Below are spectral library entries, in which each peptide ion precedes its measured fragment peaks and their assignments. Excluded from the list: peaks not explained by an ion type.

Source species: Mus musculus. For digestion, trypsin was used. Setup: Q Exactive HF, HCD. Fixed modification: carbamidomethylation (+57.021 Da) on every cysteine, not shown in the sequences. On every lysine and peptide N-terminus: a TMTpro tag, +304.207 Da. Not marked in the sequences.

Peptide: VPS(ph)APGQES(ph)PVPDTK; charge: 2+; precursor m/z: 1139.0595
283.140	16	internal PGQ
305.215	39	tag ion
376.288	55	a1
404.283	100	b1
412.183	6	internal PGQE
451.320	16	y1
534.358	4	y2-H2O
552.368	44	y2
570.358	10	b3-H3PO4
641.395	13	b4-H3PO4
667.395	3	y3
720.887	5	y11-H3PO4(2+)
746.438	13	y4-H2O
764.448	86	y4
863.518	2	y5
960.570	10	y6
1029.588	3	y7-H3PO4
1158.634	3	y8-H3PO4
1440.767	4	y11-H3PO4
Confidence in the match: 99%